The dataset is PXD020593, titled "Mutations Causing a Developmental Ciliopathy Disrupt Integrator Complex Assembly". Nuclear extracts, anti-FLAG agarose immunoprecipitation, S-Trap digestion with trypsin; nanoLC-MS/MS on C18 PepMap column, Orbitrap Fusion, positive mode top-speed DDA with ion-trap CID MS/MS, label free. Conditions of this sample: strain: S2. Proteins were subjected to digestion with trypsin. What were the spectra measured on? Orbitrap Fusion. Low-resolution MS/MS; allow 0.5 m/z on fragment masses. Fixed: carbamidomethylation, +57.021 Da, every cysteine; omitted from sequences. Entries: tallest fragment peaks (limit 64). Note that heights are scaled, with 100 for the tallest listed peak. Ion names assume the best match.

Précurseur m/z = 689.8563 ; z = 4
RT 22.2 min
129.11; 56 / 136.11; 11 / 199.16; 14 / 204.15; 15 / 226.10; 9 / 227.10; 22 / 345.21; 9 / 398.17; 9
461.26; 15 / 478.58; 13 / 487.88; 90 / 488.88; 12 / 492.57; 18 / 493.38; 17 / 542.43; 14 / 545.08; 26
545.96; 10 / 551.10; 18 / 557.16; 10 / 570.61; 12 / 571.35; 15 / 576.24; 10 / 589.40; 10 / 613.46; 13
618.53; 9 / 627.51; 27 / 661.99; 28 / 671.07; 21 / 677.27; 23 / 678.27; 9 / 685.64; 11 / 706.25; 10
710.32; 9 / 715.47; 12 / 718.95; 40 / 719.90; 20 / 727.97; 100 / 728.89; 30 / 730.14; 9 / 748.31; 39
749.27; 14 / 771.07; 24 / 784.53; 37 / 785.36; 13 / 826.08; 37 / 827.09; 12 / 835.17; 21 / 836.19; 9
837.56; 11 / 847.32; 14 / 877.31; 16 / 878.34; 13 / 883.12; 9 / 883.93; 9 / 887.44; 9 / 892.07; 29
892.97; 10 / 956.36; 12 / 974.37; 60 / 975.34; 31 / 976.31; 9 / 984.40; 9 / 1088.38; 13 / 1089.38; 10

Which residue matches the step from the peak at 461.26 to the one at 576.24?
The observed gap, 114.98, agrees with the residue mass of aspartate (D), 115.03.

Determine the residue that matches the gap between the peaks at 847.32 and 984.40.
With a residue mass of 137.06, histidine (H) matches the gap of 137.08.

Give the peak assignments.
{"y1-H2O": 129.11, "y2": 204.15, "b2-NH3": 226.10, "y4": 461.26, "y9++": 487.88, "b9++": 542.43, "y5": 576.24, "b11++ or b17+++": 627.51, "b12++": 671.07, "y6": 677.27, "y6 isotope": 678.27, "b13-H2O++": 718.95, "b13++": 727.97, "y7": 748.31, "y7 isotope": 749.27, "b14++": 784.53, "b15-H2O++": 826.08, "b15++": 835.17, "y16++": 837.56, "b7": 847.32, "y8": 877.31, "y17++": 887.44, "b16++": 892.07, "y9": 974.37, "y9 isotope": 975.34, "b8": 984.40, "y10": 1088.38, "y10 isotope": 1089.38}

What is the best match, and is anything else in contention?
  KNMVFNLHVGISNLTNPEATDKEGK, 99%

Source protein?
FACT complex subunit spt16 (dre4, Q8IRG6, Drosophila melanogaster), residues 374 to 398.

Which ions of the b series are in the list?
b7, b8, b9, b12, b13, b14, b15 and b16.

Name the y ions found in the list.
y2, y4, y5, y6, y7, y8, y9, y10, y16 and y17.